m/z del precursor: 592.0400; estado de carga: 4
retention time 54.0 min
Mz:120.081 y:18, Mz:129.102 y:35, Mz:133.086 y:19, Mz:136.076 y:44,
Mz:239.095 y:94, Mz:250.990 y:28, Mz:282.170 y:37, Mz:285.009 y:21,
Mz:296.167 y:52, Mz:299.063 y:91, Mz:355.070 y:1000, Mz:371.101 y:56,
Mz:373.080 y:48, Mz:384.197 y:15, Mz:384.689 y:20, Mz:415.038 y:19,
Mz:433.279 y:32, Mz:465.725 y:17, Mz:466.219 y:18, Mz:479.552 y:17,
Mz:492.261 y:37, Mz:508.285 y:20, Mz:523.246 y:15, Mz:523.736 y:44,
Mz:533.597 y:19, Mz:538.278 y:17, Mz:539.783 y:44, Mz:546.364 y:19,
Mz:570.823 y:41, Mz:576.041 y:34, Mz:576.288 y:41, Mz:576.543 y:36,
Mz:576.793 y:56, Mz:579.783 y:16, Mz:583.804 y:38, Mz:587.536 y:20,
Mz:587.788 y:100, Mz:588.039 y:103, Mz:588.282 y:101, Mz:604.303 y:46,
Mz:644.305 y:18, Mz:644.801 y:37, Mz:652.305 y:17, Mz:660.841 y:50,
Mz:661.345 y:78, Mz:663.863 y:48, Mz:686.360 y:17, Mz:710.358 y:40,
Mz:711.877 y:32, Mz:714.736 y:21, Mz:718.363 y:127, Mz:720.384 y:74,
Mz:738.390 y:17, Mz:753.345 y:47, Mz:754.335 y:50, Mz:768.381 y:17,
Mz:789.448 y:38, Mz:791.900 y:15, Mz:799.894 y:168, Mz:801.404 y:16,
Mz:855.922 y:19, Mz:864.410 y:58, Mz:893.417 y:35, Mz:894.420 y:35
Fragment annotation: y4 at 433.279; y5 +L at 546.364; y7 +QD at 789.448; y10++ +M[+15.9949]AA at 539.783; y11++ +E at 604.303; y12++ +L at 660.841; y13++ +D at 718.363; y14++ +Y at 799.894; y14+++ at 533.597; y15+++ +Q at 576.288; b4 at 508.285; b6++ +MQ at 384.197; b7++ +Y at 465.725; b8++ +D at 523.246; b9++ +L at 579.783; b10++ +E at 644.305; b12++ +M[+15.9949]A at 753.345; y1-H2O at 129.102; y13-CH4SO++ at 686.360; precursor-H2O++++ at 587.536; precursor-NH3++++ at 587.788; imm(Y) at 136.076; precursor-NH3++++ isotope at 588.039; y12++ isotope at 661.345
Interpretation: KHELMQYDLEM[+15.9949]AAQDLASKK
Est. probability: 90%
Chemical formula: C101H165N27O34S2 | Protein: Sorting nexin-4 (SNX4, O95219) | Residues: 320-339 | Organism: Homo sapiens | Order taken from the database: K1-L4, M11-A12, Q14-D15, A17-K20

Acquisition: This sample is of Homo sapiens origin. The protease used was trypsin. Peptide fragmentation: HCD.